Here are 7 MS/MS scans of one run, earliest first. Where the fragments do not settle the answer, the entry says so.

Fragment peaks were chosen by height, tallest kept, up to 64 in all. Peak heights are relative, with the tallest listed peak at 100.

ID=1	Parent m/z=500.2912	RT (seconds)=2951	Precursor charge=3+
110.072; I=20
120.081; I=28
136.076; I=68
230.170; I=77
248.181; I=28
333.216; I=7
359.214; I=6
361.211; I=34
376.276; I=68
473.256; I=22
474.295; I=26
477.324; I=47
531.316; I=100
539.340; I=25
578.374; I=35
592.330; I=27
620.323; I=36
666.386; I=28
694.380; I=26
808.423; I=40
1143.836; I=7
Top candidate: (tmt)-MLGYNLTTK(tmt) (99%)
Bonds covered: 8 of 8; Protein: Succinate--CoA ligase [GDP-forming] subunit beta, mitochondrial (suclg2, F1R7X5)
Ions assigned:
376.276,y1
477.324,y2
578.374,y3
361.211,b1
474.295,b2
531.316,b3
694.380,b4
808.423,b5
333.216,a1
666.386,a4
136.076,imm. Y
230.170,tag ion

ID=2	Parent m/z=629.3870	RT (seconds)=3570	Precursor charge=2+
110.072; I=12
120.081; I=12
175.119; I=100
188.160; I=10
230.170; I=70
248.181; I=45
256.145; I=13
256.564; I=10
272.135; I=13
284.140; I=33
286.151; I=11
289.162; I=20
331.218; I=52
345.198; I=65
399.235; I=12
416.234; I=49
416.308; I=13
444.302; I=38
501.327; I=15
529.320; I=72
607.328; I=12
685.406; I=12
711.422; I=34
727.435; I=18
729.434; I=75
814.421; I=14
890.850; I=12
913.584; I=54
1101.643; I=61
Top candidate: (tmt)-DALVTILQR (98%)
Bonds covered: 5 of 8; Protein: Anion exchange protein (slc4a1a, Q7ZZJ7)
Ions assigned:
175.119,y1
913.584,y8
345.198,b1
416.234,b2
529.320,b3
729.434,b5
286.151,y2-NH3
399.235,y3-NH3
711.422,b5-H2O
501.327,a3
230.170,tag ion

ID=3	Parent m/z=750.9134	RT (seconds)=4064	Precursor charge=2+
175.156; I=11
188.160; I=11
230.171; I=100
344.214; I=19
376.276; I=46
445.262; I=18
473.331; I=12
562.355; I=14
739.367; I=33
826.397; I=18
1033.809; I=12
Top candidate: (tmt)-NTYMSLWK(tmt) (99%)
Bonds covered: 6 of 7; Protein: Cytochrome P450 2K22 (cyp2k22, A0AC58J0Y3)
Ions assigned:
376.276,y1
562.355,y2
344.214,b1
445.262,b2
739.367,b4
826.397,b5
230.171,tag ion

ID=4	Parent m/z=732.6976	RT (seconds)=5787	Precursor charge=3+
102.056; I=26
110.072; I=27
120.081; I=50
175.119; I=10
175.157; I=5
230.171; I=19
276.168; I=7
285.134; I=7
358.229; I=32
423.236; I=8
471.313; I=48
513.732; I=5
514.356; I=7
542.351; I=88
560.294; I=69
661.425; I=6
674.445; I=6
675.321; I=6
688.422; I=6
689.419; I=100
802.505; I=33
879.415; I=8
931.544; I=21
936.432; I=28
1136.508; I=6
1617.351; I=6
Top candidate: (tmt)-QLAFLEEAEGGFDHFTR (99%)
Bonds covered: 14 of 16; Protein: 1,4-alpha-glucan branching enzyme (gbe1b, A0AB32T5K7)
Ions assigned:
175.119,y1
276.168,y2
423.236,y3
560.294,y4
675.321,y5
879.415,y7
936.432,y8
1136.508,y10
358.229,b1
471.313,b2
542.351,b3
689.419,b4
802.505,b5
931.544,b6
514.356,a3
661.425,a4
285.134,internal HF
102.056,imm. E
110.072,imm. H
120.081,imm. F
230.171,tag ion

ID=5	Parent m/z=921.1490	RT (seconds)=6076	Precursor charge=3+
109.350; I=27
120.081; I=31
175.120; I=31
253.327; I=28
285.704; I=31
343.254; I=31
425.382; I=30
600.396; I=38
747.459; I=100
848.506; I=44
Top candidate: (tmt)-LLSGFTADTSALGTSSGTYVSLVER (60%)
Ions assigned:
175.120,y1
343.254,b1
600.396,b4
747.459,b5
848.506,b6
120.081,imm. F

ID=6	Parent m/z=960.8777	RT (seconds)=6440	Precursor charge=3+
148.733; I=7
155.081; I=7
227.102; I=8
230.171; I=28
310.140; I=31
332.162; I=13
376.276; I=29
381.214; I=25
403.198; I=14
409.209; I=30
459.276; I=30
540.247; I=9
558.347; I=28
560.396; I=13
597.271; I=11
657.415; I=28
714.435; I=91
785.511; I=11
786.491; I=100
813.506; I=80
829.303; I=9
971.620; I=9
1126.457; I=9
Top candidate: (tmt)-ASAVVGVPPDVMGIGPAYAIPEALK(tmt) (90%)
Bonds covered: 8 of 24; Protein: 3-ketoacyl-CoA thiolase, peroxisomal (acaa1, Q6GQN6)
Ions assigned:
376.276,y1
560.396,y3
786.491,y5
459.276,b3
558.347,b4
657.415,b5
714.435,b6
813.506,b7
785.511,a7
155.081,internal GP
227.102,internal PE
310.140,internal PPD
332.162,internal PAY
403.198,internal PAYA
409.209,internal VPPD
540.247,internal PPDVM
597.271,internal PPDVMG
230.171,tag ion

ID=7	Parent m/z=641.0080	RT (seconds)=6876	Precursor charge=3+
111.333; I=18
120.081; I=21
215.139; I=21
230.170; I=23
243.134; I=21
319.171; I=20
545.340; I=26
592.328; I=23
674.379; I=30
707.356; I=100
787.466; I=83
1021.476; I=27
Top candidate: (tmt)-GFGTDENAIIELLGSR (90%)
Bonds covered: 7 of 15; Protein: Annexin (anxa11b, A0A8M1PC84)
Ions assigned:
319.171,y3
545.340,y5
674.379,y6
787.466,y7
592.328,b4
707.356,b5
1021.476,b8
215.139,internal IE-CO
243.134,internal IE
120.081,imm. F
230.170,tag ion

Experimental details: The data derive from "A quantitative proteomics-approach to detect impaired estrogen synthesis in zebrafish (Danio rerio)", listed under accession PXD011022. The material is from Danio rerio. Enzymatic digestion was performed using trypsin. These spectra were measured on Q Exactive.